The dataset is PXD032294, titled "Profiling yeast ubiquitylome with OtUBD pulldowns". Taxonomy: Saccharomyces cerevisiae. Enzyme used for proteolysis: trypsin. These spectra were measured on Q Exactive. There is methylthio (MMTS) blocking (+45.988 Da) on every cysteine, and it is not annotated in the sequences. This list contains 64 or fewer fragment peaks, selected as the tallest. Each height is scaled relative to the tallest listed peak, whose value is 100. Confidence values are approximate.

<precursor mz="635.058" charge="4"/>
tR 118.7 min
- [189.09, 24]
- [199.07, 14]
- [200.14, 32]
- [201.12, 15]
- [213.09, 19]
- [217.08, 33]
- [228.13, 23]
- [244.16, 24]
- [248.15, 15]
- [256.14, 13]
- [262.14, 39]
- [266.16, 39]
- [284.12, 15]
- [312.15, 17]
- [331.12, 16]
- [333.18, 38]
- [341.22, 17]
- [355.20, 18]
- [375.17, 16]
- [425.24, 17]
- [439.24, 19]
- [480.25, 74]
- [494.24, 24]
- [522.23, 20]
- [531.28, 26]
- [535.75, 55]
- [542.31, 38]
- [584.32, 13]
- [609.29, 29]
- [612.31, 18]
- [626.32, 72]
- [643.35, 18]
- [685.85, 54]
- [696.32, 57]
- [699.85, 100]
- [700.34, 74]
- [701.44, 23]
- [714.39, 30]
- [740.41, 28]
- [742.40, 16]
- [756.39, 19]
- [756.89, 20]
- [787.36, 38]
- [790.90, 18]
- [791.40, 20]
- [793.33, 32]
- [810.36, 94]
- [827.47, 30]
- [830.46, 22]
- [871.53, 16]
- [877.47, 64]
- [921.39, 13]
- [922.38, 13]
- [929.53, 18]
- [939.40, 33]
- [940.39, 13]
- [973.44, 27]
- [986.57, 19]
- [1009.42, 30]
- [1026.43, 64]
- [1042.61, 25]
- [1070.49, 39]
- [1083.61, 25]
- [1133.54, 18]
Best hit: HKVDFIHPGYGFLSENSEFADK, probability 99%
Explained intensity: 55%
Bonds covered: 13 of 21
Protein's organism: Saccharomyces cerevisiae
Precursor neutral mass: 2536.203 Da
Matched peaks:
SE-28 internal 189.09
SE-18 internal 199.07
LS internal 201.12
SE internal 217.08
b2-18 248.15
y2 262.14
b2 266.16
SEN internal 331.12
y3 333.18
PGYG internal 375.17
b7^2 439.24
y4 480.25
PGYGF internal 522.23
y5 609.29
b11^2 626.32
y6 696.32
b12^2 699.85
b6 740.41
b13^2 756.39
b13^2+i 756.89
b14-18^2 790.90
b14-18^2+i 791.40
y7-17 793.33
y7 810.36
b7 877.47
y8-18 921.39
y8-17 922.38
y8 939.40
y9-17 1009.42
y9 1026.43